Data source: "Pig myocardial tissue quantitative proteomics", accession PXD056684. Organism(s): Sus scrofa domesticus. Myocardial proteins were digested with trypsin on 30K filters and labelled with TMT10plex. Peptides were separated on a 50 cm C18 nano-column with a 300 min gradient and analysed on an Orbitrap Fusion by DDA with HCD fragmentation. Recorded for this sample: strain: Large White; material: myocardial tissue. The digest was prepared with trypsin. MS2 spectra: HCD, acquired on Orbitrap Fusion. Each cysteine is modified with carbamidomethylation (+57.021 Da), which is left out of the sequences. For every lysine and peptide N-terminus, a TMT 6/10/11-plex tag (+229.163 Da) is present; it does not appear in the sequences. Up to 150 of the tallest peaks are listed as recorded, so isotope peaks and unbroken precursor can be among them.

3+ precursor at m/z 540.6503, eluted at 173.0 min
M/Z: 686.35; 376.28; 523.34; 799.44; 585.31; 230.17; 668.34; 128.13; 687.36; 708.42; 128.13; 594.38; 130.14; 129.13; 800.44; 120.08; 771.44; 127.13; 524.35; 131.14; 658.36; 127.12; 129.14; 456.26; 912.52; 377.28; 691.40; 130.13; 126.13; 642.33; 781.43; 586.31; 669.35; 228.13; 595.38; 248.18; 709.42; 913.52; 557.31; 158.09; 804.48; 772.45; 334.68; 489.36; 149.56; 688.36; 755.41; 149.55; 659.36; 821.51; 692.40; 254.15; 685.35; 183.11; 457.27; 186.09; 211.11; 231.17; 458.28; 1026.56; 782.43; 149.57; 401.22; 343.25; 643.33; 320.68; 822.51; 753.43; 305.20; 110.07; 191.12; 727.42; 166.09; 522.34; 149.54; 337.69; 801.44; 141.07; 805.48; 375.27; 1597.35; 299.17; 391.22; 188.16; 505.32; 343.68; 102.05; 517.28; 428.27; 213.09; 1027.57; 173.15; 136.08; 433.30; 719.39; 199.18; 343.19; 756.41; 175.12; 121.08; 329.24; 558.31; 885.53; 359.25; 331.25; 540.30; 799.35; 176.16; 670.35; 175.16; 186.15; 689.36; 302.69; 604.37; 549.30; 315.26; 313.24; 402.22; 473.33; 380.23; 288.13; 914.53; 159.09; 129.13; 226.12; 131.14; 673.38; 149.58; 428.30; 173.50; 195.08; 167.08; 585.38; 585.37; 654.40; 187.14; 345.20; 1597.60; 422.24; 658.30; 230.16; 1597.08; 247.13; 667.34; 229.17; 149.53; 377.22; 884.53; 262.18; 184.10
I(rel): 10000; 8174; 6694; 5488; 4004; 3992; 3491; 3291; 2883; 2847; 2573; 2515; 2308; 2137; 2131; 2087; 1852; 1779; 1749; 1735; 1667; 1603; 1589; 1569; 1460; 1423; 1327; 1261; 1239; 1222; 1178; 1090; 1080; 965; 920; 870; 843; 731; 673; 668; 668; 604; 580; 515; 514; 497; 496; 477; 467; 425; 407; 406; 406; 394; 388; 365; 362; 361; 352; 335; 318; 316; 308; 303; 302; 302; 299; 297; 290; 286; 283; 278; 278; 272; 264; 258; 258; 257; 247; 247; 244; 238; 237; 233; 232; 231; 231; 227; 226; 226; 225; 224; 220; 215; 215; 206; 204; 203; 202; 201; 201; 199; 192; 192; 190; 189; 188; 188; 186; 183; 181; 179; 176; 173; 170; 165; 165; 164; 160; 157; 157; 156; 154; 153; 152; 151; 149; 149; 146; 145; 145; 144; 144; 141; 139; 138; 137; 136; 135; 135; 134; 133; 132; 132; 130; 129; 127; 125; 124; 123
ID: PEETILNAFK
Confidence: 99%
Calculated monoisotopic mass: 1618.9336 Da | Intensity explained: 83% | Bond coverage: 8 of 9 | Termini: one end was not made by the enzyme | Residues whose order the peaks leave open: P1-E2
Annotation: 376.28 y1, 523.34 y2, 262.18 y2^2+, 594.38 y3, 708.42 y4, 821.51 y5, 456.26 b2, 585.31 b3, 686.35 b4, 799.44 b5, 912.52 b6, 1026.56 b7, 359.25 y1-NH3, 691.40 y4-NH3, 804.48 y5-NH3, 668.34 b4-H2O, 781.43 b5-H2O, 428.27 a2, 557.31 a3, 658.36 a4, 771.44 a5, 884.53 a6, 158.09 int NA-CO, 186.09 int NA, 228.13 int LN, 299.17 int LNA, 457.27 int ETIL, 102.05 imm(E), 120.08 imm(F), 230.17 cleaved tag, 126.13 reporter ion, 127.12 reporter ion, 127.13 reporter ion, 128.13 reporter ion, 128.13 reporter ion, 129.13 reporter ion, 129.13 reporter ion, 129.14 reporter ion, 130.13 reporter ion, 130.14 reporter ion, 131.14 reporter ion, 131.14 reporter ion, 121.08 imm(F) iso1, 231.17 cleaved tag iso1, 377.28 y1 iso1, 524.35 y2 iso1, 558.31 a3 iso1, 586.31 b3 iso1, 595.38 y3 iso1, 659.36 a4 iso1, 669.35 b4-H2O iso1, 670.35 b4-H2O iso2, 687.36 b4 iso1, 688.36 b4 iso2, 689.36 b4 iso3, 692.40 y4-NH3 iso1, 709.42 y4 iso1, 772.45 a5 iso1, 782.43 b5-H2O iso1, 800.44 b5 iso1, 801.44 b5 iso2, 805.48 y5-NH3 iso1, 822.51 y5 iso1, 913.52 b6 iso1, 914.53 b6 iso2, 1027.57 b7 iso1